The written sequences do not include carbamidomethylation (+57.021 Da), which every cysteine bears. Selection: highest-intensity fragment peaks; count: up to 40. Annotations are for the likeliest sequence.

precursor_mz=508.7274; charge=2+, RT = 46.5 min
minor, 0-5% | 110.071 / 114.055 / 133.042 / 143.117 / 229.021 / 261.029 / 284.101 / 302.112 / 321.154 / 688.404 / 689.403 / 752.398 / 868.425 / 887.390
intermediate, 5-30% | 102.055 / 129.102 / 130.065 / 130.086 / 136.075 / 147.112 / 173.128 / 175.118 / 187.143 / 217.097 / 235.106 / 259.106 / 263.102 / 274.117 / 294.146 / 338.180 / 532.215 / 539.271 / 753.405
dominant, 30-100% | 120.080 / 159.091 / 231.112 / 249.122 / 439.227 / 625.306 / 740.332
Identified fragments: 175.118: y1 | 338.180: y2 | 439.227: y3 | 625.306: y4 | 740.332: y5 | 321.154: y2-NH3 | 259.106: b2-H2O | 102.055: a1 | 249.122: a2 | 235.106: FD-CO internal | 263.102: FD internal | 274.117: DW-CO internal | 302.112: DW internal | 120.080: imm. F | 136.075: imm. Y | 159.091: imm. W
Candidate: EFDWTYR
Estimated confidence: 0.99
Modifications: none
Theoretical neutral mass: 1015.4399 Da
Precursor mass error: +0.3 ppm
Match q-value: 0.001
Protein match: Uncharacterized protein LOC116299648 (LOC116299648, A0A6P8IDF1)
Residues whose order the peaks leave open: E1-F2

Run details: The sample derives from Actinia fragacea. Recorded for this sample: extract: SDT buffer protein extract, trypsin digest. Enzyme used for proteolysis: trypsin. Note that the instrument was Q Exactive HF.